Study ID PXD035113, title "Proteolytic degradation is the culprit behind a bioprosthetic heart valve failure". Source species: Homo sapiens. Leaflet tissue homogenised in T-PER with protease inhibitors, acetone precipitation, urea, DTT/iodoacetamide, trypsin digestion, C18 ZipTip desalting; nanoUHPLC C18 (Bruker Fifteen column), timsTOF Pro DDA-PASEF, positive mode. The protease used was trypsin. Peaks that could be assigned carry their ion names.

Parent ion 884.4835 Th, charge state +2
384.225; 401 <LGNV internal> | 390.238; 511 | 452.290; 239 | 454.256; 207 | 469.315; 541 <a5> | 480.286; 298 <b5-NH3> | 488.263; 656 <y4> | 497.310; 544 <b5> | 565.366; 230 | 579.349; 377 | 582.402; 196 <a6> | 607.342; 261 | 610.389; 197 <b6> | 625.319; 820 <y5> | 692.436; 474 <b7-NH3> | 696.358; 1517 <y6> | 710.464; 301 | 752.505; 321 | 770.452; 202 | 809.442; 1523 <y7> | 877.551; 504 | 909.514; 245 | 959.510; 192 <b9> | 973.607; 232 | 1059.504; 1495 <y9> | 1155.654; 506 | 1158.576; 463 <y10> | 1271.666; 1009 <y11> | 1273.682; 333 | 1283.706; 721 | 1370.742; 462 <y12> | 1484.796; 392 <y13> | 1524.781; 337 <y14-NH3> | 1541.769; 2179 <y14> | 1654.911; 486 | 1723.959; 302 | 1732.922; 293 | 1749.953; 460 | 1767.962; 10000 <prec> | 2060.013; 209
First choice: LLGNVLVC[Trioxidation]VLAHHFGK
Confidence: 90%
PTMs: trioxidation on C8 | Monoisotopic mass: 1766.9502 Da | Precursor mass error: +1.3 ppm | Cleavages seen: 10 of 15 | From protein: Hemoglobin subunit beta (HBB, P68871) | Protein's organism: Homo sapiens | Precursor neutral mass: 1766.952 Da | Residues whose order the peaks leave open: C8-V9, H13-K16